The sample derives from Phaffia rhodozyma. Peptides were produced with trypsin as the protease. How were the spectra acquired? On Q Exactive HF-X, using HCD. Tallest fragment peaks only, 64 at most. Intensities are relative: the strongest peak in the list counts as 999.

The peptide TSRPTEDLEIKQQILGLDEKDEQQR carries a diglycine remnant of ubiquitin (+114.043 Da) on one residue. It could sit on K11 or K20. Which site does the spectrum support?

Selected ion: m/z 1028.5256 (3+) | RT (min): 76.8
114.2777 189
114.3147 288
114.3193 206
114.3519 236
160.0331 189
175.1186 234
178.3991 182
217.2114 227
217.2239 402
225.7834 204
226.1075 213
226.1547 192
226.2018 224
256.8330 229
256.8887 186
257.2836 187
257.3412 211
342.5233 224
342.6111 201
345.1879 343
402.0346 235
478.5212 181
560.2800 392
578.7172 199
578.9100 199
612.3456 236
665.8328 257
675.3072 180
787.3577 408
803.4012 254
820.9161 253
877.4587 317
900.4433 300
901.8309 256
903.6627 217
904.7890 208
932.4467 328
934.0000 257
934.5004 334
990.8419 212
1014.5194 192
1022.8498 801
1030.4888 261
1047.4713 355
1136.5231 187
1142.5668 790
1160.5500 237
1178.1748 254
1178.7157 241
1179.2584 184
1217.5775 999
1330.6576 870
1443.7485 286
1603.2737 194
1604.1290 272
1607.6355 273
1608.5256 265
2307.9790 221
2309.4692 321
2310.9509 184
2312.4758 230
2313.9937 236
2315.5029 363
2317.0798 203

Placement on K11 fits y8 at 1047.4713, y10 at 1217.5775 and y11 at 1330.6576; placement on K20 does not. K11 is the site: TSRPTEDLEIK[+114.0429]QQILGLDEKDEQQR.

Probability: 99%
What each peak is: 175.12 (y1) | 345.19 (b3) | 560.28 (y4) | 612.35 (internal IK[+114.0429]QQ) | 665.83 (y11(2+)) | 675.31 (y5) | 787.36 (b7) | 803.40 (y6) | 820.92 (b13(2+)) | 877.46 (b14(2+)) | 900.44 (b8) | 932.45 (y7) | 934.00 (b15(2+)) | 934.50 (b15(2+)+i) | 1022.85 (prec-NH3(3+)) | 1047.47 (y8) | 1142.57 (b10) | 1160.55 (y9) | 1217.58 (y10) | 1330.66 (y11) | 1443.75 (y12)